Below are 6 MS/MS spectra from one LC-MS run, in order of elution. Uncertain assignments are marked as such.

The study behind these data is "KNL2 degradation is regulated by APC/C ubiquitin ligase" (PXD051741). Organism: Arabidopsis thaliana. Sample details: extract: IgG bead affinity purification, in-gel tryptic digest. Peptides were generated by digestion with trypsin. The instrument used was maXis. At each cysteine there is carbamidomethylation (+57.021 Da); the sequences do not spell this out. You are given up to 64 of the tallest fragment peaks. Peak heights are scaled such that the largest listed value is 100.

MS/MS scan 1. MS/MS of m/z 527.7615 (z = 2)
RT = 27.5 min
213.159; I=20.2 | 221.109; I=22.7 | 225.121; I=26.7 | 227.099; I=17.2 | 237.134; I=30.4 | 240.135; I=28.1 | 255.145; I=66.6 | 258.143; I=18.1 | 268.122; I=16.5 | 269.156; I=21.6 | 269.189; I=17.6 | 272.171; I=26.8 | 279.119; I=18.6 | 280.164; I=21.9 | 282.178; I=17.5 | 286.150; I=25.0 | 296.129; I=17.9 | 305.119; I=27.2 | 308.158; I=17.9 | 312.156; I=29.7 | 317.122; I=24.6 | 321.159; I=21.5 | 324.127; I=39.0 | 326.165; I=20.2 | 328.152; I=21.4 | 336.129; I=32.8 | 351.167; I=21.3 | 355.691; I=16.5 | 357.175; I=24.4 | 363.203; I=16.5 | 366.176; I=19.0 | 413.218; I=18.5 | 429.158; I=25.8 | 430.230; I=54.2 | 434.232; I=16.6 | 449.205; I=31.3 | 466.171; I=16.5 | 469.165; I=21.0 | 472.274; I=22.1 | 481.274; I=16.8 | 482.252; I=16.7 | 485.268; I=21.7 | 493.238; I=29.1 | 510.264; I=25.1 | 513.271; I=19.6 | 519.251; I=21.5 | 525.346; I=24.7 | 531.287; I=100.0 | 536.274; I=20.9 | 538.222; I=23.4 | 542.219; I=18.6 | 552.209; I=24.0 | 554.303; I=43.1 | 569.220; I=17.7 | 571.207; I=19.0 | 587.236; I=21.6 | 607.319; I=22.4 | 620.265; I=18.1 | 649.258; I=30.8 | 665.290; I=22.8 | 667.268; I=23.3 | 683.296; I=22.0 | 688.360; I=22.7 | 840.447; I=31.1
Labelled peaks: none made
Call: no peptide assigned

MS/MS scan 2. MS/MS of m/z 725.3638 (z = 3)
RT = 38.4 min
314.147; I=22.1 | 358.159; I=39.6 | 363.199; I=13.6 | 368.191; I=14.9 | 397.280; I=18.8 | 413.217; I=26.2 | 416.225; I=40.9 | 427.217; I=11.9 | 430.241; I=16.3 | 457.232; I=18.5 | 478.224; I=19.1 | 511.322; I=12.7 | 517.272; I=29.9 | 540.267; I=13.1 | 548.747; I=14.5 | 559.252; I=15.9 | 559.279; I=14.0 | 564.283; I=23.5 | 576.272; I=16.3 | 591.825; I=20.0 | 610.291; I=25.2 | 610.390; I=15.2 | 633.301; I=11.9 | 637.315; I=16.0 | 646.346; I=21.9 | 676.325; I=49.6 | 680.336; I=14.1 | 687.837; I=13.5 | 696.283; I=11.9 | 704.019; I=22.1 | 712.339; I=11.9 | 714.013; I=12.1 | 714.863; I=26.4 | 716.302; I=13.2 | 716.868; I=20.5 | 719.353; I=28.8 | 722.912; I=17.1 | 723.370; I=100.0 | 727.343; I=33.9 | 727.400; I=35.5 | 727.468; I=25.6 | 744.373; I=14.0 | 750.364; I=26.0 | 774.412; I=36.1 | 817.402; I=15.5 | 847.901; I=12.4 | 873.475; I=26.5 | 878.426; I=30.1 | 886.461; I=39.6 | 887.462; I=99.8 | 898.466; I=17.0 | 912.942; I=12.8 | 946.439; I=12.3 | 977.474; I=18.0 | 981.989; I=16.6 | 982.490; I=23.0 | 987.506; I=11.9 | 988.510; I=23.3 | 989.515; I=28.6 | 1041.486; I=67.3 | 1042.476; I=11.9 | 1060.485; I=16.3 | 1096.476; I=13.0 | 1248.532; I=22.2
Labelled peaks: none made
Call: no peptide assigned

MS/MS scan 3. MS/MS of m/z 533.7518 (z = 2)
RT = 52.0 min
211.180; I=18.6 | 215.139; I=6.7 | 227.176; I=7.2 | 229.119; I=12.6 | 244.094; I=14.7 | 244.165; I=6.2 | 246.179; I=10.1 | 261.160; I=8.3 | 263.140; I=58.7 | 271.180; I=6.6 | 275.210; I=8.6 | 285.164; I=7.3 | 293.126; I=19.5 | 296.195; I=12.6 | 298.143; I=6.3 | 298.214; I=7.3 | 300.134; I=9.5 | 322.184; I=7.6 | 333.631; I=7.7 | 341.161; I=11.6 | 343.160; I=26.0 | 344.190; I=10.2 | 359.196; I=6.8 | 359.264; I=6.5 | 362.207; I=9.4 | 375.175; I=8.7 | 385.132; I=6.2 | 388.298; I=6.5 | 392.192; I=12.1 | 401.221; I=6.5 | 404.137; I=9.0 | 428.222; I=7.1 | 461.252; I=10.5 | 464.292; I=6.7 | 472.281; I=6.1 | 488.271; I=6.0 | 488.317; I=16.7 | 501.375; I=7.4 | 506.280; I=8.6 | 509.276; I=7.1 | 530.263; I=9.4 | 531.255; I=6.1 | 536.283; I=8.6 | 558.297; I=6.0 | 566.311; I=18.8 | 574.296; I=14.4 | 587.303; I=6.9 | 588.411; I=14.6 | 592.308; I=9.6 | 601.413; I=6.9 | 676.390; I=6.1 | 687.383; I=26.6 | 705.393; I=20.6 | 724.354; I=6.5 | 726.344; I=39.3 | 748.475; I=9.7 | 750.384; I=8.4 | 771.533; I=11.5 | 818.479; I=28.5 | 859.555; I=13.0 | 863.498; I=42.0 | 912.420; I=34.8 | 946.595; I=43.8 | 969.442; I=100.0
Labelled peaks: 322.18 (y2), 566.31 (y4), 726.34 (y5), 912.42 (y6), 969.44 (y7), 341.16 (b3), 404.14 (GWC internal)
Call: PGWCMLFR - almost certain, 99%

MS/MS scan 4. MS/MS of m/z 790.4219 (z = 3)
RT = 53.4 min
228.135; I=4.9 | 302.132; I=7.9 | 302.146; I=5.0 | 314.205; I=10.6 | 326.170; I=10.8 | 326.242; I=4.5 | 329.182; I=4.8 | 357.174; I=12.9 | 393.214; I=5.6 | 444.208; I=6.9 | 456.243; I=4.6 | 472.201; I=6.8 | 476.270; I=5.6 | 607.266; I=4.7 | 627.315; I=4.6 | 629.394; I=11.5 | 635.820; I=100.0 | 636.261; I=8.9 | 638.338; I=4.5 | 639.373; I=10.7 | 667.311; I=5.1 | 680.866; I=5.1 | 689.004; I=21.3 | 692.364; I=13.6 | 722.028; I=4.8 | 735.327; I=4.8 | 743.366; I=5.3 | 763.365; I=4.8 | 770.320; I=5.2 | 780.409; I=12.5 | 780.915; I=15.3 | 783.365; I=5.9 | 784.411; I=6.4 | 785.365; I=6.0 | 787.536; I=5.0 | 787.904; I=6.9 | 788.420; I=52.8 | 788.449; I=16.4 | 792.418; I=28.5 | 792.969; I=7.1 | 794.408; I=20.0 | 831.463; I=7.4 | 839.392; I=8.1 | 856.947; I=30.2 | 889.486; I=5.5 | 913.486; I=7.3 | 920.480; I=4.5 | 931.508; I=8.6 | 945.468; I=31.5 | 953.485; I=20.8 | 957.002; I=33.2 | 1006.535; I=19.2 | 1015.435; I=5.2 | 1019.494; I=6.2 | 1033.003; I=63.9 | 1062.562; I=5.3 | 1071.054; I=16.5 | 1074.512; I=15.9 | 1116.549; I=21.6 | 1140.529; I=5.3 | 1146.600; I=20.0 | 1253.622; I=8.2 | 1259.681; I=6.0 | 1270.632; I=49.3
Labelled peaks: 856.95 (y15++), 913.49 (y16++), 957.00 (y17++), 1006.54 (y18++), 1071.05 (y19++), 228.14 (b2), 357.17 (b3), 456.24 (b4), 1062.56 (y19-NH3++), 945.47 (b17-NH3++), 329.18 (a3), 784.41 (parent-NH3+++)
Call: LNEVSLPFIVLHGEDDKVTDK picked at isotope +1 - more likely than not, 75%

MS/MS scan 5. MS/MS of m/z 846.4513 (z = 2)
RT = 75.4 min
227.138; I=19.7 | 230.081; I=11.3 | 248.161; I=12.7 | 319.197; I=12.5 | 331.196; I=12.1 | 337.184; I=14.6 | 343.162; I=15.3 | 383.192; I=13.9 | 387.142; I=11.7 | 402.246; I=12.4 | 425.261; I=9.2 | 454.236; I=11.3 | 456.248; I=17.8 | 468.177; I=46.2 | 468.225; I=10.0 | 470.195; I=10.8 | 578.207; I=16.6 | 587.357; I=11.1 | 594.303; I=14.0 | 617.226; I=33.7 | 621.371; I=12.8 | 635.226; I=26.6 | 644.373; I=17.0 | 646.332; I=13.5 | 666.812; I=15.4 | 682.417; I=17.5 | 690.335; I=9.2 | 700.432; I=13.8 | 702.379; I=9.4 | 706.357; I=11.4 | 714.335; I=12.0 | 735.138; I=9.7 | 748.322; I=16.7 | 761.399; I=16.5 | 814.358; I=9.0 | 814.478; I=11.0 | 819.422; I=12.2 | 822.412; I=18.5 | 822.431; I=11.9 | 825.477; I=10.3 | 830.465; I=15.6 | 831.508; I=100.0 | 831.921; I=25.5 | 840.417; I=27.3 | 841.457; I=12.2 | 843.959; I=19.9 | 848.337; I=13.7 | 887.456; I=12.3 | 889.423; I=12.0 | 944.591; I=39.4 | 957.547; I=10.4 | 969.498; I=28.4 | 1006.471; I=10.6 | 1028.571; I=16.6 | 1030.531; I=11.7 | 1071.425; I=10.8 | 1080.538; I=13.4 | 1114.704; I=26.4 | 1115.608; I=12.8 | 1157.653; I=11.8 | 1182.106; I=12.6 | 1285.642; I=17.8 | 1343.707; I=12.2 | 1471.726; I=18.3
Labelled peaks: 621.37 (y5), 831.51 (y7), 944.59 (y8), 1114.70 (y10), 578.21 (b5), 635.23 (b6), 748.32 (b7), 814.48 (y7-NH3), 617.23 (b6-H2O)
Call: [Delta:H(2)C(2)]-ADYDSGIIPLAVLYR - about even, 40%

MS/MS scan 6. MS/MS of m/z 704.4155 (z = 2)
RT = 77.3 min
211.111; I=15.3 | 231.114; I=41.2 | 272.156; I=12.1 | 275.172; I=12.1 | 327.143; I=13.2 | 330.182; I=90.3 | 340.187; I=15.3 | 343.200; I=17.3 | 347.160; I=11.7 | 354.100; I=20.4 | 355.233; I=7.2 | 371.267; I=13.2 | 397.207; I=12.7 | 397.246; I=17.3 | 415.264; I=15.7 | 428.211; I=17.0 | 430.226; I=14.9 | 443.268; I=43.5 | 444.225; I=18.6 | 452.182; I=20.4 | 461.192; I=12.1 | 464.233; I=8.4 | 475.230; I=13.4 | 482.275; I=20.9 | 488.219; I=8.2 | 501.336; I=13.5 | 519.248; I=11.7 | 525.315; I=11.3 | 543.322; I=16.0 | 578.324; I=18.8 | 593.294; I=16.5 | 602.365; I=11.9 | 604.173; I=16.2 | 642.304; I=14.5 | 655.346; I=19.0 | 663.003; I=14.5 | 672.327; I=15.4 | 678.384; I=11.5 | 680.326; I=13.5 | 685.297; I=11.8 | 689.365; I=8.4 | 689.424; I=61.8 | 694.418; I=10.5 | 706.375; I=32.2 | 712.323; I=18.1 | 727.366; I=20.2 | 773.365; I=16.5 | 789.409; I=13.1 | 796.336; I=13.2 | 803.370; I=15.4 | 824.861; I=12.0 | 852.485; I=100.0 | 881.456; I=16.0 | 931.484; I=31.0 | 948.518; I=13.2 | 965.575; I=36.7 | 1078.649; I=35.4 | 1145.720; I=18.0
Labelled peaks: 501.34 (y4), 689.42 (y6), 852.49 (y7), 965.58 (y8), 1078.65 (y9), 231.11 (b2), 330.18 (b3), 443.27 (b4), 343.20 (TQL internal), 355.23 (QLI internal)
Call: [Delta:H(2)C(2)]-FGVILYSTQLIK - highly likely, 90%